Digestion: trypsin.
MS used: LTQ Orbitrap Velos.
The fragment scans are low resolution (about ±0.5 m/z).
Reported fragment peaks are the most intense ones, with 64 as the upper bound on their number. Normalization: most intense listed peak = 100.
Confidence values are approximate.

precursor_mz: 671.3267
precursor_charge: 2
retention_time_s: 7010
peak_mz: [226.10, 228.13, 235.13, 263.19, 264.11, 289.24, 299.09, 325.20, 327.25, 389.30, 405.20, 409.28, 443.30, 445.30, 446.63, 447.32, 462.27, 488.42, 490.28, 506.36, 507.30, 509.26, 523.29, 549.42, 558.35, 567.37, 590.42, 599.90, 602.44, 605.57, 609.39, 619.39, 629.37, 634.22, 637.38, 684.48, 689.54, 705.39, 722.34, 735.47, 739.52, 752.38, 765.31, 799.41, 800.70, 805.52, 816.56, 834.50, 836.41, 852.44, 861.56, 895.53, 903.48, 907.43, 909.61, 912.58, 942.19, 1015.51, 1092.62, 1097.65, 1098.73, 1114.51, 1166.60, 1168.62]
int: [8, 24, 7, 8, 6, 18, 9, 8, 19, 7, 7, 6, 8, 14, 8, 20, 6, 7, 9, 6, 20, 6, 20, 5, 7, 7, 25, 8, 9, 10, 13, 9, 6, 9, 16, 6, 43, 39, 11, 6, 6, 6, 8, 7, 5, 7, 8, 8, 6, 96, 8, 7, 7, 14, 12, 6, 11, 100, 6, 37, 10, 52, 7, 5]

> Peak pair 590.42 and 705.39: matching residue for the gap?
The observed gap, 114.97, agrees with the residue mass of aspartate (D), 115.03.

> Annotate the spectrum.
y3 +GGR (289.24); y5 +SA (447.32); y6 +E(me) (590.42); y7 +D (705.39); y8 +F (852.44); y9 +Y (1015.51); y10 +V (1114.51); b2 +IN (228.13); b3 +V (327.25); b4 +Y (490.28); b5 +F (637.38); b6 +D (752.38); b7 +E(me) (895.53); y8-H2O (834.50); b5-H2O (619.39); b6-NH3 (735.47); b10-H2O (1092.62); a4 (462.27); a5 (609.39)

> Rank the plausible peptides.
{"INVYFDE(me)SAGGR": "90%"}

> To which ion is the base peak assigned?
What appears at m/z 1015.51 is y9, namely the last 9 residues (YFDESAGGR), charge 1+.

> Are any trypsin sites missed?
Count: 0.

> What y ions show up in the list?
y3, y5, y6, y7, y8, y9 and y10.